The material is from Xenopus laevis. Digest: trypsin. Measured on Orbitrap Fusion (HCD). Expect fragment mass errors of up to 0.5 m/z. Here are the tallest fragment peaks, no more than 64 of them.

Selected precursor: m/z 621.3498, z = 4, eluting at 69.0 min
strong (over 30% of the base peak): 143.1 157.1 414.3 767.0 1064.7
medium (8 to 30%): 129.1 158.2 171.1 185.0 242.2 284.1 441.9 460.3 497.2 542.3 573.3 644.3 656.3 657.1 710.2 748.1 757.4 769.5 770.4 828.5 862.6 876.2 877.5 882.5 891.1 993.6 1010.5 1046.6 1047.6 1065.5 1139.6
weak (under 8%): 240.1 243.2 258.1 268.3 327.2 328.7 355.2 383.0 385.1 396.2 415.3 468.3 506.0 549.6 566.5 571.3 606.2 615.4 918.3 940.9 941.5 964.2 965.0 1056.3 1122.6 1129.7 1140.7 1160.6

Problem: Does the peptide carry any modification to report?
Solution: None to report.

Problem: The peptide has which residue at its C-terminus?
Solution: Lysine [K].

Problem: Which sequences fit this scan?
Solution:
1) AIGISNFNREQIEQLLNKPGLK, confident

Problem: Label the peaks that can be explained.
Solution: 414.3 (y4) | 542.3 (y5) | 656.3 (y6) | 328.7 (y6++) | 769.5 (y7) | 385.1 (y7++) | 882.5 (y8) | 441.9 (y8++) | 1010.5 (y9) | 506.0 (y9++) | 1139.6 (y10) | 964.2 (y16++) | 1064.7 (y18++) | 710.2 (y18+++) | 767.0 (y20+++) | 185.0 (b2) | 242.2 (b3) | 355.2 (b4) | 129.1 (y1-H2O) | 396.2 (y4-H2O) | 993.6 (y9-NH3) | 1122.6 (y10-NH3) | 157.1 (a2) | 327.2 (a4) | 415.3 (y4 isotope) | 770.4 (y7 isotope)

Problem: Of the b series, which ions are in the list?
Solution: b2, b3 and b4.